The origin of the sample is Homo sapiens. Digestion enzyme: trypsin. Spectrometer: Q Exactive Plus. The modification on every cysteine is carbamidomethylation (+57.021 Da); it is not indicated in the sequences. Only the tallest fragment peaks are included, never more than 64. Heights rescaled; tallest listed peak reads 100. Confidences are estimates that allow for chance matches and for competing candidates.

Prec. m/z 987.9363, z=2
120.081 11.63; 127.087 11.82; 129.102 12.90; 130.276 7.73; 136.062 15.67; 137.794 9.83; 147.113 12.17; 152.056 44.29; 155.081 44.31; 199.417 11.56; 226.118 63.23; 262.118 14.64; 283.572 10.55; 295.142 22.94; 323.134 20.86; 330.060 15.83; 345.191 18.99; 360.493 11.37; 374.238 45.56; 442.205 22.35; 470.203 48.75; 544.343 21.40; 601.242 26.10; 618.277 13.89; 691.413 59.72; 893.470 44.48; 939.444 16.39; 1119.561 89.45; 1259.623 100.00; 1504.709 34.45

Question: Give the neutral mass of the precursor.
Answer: (m/z − 1.00728) × 2 = 1973.858 Da.

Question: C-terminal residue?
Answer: Residue: lysine (K).

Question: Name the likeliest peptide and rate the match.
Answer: GPAFNMAS[Phospho]PESDFGINLK
P(correct): 99%

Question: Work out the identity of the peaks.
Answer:
  120.081 imm F
  127.087 a2
  129.102 y1-H2O
  147.113 y1
  155.081 b2
  226.118 b3
  262.118 int(FN)
  374.238 y3
  470.203 b5-NH3
  544.343 y5
  601.242 b6-NH3
  691.413 y6
  893.470 y8
  1119.561 y10
  1259.623 y12-H3PO4
  1504.709 y14-H3PO4

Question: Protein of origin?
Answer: Neuroblast differentiation-associated protein AHNAK (AHNAK, Q09666), residues 5545 to 5562.